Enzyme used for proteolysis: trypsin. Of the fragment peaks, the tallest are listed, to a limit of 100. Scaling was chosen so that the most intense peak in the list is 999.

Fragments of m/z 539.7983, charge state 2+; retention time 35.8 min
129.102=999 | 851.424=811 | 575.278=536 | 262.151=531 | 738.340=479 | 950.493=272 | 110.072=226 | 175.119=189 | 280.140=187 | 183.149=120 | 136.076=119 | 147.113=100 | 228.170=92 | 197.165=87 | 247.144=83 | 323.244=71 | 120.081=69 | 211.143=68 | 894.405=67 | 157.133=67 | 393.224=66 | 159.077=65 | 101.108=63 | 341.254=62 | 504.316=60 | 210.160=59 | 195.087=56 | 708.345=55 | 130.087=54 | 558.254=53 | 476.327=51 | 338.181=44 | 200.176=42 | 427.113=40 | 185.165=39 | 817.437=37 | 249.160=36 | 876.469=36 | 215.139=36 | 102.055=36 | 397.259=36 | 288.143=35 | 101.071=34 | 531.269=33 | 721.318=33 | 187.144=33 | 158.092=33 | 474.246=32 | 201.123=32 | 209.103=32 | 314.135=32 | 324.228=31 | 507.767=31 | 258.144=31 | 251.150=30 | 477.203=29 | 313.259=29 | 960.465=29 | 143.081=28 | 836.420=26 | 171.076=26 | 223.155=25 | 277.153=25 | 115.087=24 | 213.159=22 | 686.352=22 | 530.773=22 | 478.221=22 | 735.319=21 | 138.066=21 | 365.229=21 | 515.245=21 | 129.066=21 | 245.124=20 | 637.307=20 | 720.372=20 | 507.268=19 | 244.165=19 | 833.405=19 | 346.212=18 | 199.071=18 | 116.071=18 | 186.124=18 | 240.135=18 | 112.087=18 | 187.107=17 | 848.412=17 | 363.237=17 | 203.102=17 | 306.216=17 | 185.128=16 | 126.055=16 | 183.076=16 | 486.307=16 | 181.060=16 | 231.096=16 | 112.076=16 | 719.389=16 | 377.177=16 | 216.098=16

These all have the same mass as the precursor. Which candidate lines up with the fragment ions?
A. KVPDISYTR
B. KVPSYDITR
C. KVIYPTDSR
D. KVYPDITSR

C, peptide KVIYPTDSR. b and y ions matched: 4 for A, 4 for B, 13 for C and 6 for D.

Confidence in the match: very high, 99%
Annotation:
m/z 101.108: a1
m/z 112.087: imm. R-NH3
m/z 136.076: imm. Y
m/z 158.092: y1-NH3
m/z 175.119: y1
m/z 185.165: VI-CO internal
m/z 200.176: a2
m/z 210.160: b2-H2O
m/z 211.143: b2-NH3
m/z 213.159: VI internal
m/z 228.170: b2
m/z 245.124: y2-NH3
m/z 249.160: IY-CO internal
m/z 262.151: y2
m/z 277.153: IY internal
m/z 288.143: y5^2
m/z 313.259: a3
m/z 314.135: PTD internal
m/z 323.244: b3-H2O
m/z 324.228: b3-NH3
m/z 341.254: b3
m/z 377.177: y3
m/z 478.221: y4
m/z 486.307: b4-H2O
m/z 504.316: b4
m/z 558.254: y5-NH3
m/z 575.278: y5
m/z 721.318: y6-NH3
m/z 738.340: y6
m/z 817.437: b7
m/z 851.424: y7
m/z 950.493: y8